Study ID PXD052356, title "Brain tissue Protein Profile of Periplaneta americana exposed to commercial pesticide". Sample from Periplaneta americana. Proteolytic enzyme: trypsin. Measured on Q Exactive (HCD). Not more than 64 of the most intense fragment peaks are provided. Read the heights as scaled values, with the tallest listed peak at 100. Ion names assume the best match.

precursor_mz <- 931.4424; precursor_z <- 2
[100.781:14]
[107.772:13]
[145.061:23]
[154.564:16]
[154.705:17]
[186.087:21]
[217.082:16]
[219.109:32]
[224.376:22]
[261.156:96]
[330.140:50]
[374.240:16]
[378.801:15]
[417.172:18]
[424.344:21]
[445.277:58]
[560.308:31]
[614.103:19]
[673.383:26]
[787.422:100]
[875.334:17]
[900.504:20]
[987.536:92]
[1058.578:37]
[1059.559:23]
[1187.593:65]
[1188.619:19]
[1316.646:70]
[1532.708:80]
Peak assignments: b2 = 145.061, GQ internal = 186.087, SE internal = 217.082, y2 = 261.156, b4 = 330.140, y3 = 374.240, b5 = 417.172, y4 = 445.277, y5 = 560.308, y6 = 673.383, y7 = 787.422, b9 = 875.334, y8 = 900.504, y9 = 987.536, y10 = 1058.578, y12 = 1316.646
Best hit: SGGQSEEEASINLDAINK
Probability correct: 99%
Mods: none
Theoretical neutral mass: 1860.8701 Da
Bonds covered: 13 of 17
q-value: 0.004
Observed mass: 1860.870 Da
Termini: one end was not made by the enzyme
Order not shown by the fragments: S1-G2, G3-Q4, N17-K18